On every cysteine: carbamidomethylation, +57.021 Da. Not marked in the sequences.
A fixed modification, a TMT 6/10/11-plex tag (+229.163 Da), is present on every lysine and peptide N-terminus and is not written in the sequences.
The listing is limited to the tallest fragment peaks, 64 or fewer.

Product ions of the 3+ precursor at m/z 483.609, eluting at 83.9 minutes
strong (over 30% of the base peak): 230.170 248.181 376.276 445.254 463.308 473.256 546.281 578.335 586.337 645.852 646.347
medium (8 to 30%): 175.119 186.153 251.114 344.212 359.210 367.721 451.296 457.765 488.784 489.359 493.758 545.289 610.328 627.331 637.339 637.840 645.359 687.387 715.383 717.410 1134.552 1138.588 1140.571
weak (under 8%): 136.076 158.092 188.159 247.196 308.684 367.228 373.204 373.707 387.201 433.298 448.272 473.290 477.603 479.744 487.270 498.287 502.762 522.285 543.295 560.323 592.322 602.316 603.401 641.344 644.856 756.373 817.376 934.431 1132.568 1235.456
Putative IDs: {"NELERDSK": "99%"}
PTMs: only the fixed ones
Formula: C55[13C]8H107N15[15N]2O21
Calculated mass: 1447.8037 Da
Matched intensity: 47%
Bonds covered: 7 of 7
Organism: Homo sapiens
Assignments: 376.276 y_1 | 463.308 y_2 | 578.335 y_3 | 367.721 y_4 2+ | 488.784 y_6 2+ | 344.212 b_1 | 473.256 b_2 | 586.337 b_3 | 715.383 b_4 | 493.758 b_6 2+ | 560.323 y_3-H2O | 717.410 y_4-NH3 | 359.210 y_4-NH3 2+ | 687.387 a_4 | 477.603 p-H2O 3+ | 230.170 whole tag

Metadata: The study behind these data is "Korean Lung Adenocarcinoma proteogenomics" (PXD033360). The analysed material came from Homo sapiens. The sample: material: lung tissue; clinical group: never-smoker lung adenocarcinoma without EGFR or ALK alteration; extract: tryptic peptides, high-pH reversed-phase fraction, global proteome; fraction: 19. The peptides come from proteins digested with trypsin. How were the spectra acquired? On Q Exactive, using HCD.